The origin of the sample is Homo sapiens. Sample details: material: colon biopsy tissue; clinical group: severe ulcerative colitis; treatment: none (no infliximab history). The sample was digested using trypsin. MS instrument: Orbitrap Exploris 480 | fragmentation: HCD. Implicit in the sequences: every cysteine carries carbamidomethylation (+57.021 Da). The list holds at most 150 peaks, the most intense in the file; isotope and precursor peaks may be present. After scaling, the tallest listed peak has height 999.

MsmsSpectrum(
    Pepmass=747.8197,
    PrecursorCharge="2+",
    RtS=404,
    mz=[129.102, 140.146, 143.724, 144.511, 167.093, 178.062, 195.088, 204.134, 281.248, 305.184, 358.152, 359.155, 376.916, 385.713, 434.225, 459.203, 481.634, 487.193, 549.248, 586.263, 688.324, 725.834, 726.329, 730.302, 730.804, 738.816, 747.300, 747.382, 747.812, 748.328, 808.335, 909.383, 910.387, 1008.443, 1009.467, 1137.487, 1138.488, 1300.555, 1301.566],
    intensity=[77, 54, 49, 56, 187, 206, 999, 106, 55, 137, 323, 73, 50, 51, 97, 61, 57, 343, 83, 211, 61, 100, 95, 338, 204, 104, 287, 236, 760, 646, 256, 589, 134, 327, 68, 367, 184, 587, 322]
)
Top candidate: GHYEVTGSDDETGK - confident
Modifications: none | Chemical formula: C61H91N17O27 | Monoisotopic mass: 1493.6270 Da | Precursor mass error: -1.5 ppm | Intensity explained: 62% | Backbone bonds with an ion: 9 of 13 | Observed mass: 1493.625 Da | Order taken from the database: G1-H2, G7-D9, G13-K14
Interpreted peaks:
204.134 → y2
305.184 → y3
434.225 → y4
549.248 → y5
808.335 → y8
909.383 → y9
1008.443 → y10
1137.487 → y11
1300.555 → y12
195.088 → b2
358.152 → b3
487.193 → b4
586.263 → b5
129.102 → y1-H2O
167.093 → a2
738.816 → precursor-H2O²⁺
359.155 → b3 13C
910.387 → y9 13C
1138.488 → y11 13C
1301.566 → y12 13C